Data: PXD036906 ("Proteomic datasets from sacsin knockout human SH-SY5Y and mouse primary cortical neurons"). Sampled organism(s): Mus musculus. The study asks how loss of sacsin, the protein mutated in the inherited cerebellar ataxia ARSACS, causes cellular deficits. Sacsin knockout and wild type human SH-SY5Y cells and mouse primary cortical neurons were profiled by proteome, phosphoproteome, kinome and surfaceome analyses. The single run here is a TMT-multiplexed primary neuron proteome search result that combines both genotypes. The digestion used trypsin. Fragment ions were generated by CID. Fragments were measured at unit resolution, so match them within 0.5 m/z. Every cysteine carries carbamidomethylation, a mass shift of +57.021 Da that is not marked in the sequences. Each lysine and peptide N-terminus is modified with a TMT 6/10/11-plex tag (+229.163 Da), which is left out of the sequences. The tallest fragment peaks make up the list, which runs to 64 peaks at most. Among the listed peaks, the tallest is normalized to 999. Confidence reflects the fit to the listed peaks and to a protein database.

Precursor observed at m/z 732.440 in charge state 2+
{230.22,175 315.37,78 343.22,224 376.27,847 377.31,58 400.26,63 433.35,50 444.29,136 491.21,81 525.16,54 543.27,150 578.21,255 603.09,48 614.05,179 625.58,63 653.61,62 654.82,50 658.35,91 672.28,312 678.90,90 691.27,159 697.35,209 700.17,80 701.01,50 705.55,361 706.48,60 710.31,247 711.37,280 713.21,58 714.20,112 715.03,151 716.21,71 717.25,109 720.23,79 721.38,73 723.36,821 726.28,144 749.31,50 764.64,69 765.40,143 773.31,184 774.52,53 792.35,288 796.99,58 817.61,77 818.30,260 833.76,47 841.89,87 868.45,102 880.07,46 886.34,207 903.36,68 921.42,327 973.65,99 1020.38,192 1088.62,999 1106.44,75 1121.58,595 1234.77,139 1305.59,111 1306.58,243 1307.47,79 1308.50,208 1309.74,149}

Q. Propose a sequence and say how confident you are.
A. ITVETLSDK
Reliability: near certain

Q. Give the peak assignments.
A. 343.22 (b1), 376.27 (y1), 377.31 (y1 isotope), 444.29 (b2), 491.21 (y2), 525.16 (b3-H2O), 543.27 (b3), 578.21 (y3), 672.28 (b4), 691.27 (y4), 723.36 (precursor-H2O++), 773.31 (b5), 792.35 (y5), 868.45 (b6-H2O), 886.34 (b6), 903.36 (y6-H2O), 921.42 (y6), 1020.38 (y7), 1088.62 (b8), 1121.58 (y8)

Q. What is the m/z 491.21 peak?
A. m/z 491.21 is y2: the last 2 residues (DK), charge 1+.

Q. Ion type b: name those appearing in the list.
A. b1, b2, b3, b4, b5, b6 and b8.